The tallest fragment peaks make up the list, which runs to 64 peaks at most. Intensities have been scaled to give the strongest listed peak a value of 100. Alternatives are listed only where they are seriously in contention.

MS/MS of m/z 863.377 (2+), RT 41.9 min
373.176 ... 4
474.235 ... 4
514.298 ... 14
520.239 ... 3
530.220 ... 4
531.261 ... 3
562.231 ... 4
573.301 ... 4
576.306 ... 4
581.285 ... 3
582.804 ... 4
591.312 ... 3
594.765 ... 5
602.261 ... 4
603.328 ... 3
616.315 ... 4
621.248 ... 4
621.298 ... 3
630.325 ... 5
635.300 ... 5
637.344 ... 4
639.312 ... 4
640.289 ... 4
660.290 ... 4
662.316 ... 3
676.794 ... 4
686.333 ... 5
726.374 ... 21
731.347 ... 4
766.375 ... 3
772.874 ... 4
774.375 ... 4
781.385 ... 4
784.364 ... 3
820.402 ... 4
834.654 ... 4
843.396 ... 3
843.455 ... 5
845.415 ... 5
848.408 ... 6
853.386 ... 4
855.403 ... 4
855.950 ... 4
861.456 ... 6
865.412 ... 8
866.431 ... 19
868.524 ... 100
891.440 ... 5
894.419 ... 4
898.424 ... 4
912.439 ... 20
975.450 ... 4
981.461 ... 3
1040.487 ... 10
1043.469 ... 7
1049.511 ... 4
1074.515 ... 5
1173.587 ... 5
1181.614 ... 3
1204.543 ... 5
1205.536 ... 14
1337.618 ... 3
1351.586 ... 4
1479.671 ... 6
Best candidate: SWTM[Oxidation]YEGEPDPELR - very likely, 90%
PTMs: oxidation on M4
Calculated monoisotopic mass: 1724.7352 Da
Bonds covered: 5 of 13
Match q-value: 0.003
Annotated peaks: y4+ = 514.298, y6+ = 726.374, y8-H2O+ = 894.419, y8+ = 912.439, y10+ = 1204.543, y11+ = 1351.586

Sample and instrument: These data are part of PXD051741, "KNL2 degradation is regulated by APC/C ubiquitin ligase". Species: Arabidopsis thaliana. The study asks how the kinetochore protein KNL2 is degraded in Arabidopsis and tests the role of the APC/C ubiquitin ligase. Tagged KNL2 was affinity-purified from Arabidopsis suspension cells, and the co-purified proteins were identified by gel-based LC-MS/MS to find interaction partners, including ubiquitin-pathway proteins. Experimental condition: extract: IgG bead affinity purification, in-gel tryptic digest. Enzyme used for proteolysis: trypsin. Data acquired on maXis.